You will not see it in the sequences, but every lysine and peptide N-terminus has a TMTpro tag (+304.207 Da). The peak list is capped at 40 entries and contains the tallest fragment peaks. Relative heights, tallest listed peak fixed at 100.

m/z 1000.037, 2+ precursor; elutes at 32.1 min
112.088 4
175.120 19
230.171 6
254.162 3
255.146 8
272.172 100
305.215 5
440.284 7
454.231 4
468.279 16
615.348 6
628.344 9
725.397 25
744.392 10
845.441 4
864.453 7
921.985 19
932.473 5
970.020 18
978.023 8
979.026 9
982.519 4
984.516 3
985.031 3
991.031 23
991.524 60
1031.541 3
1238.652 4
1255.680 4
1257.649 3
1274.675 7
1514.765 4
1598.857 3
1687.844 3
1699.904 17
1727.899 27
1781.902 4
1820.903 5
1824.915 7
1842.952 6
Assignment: YFETSVSRPGLGEPR (prob. 0.99)
Mods: only the fixed ones; Theoretical neutral mass: 1998.0495 Da; Matched intensity: 80%; Cleavages seen: 11 of 14; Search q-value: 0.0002; Residues whose order the peaks leave open: S7-R8, G10-G12
Fragment annotation: 175.12: y1, 272.17: y2, 628.34: y6, 725.40: y7, 1255.68: y12, 468.28: b1, 615.35: b2, 744.39: b3, 845.44: b4, 932.47: b5, 1031.54: b6, 1274.68: b8, 1598.86: b12, 1727.90: b13, 864.45: b13^2+, 254.16: y2-H2O, 255.15: y2-NH3, 1238.65: y12-NH3, 1514.77: y14-NH3, 1257.65: b8-NH3, 440.28: a1, 1699.90: a13, 991.03: prec-H2O^2+, 991.52: prec-NH3^2+, 454.23: internal PGLGE, 112.09: imm(R-NH3), 305.22: whole tag

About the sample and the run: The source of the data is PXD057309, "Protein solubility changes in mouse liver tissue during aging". Species of origin: Mus musculus. Liver fractions run on short gels, in-gel trypsin digestion, TMT 18-plex labelling, pooled, basic pH reverse-phase offline fractionation, nano C18 acidic LC-MS/MS (90 min) in data-dependent HCD mode. Proteins were proteolysed with trypsin. Tandem mass spectra were obtained on Orbitrap Exploris 480 by means of HCD fragmentation.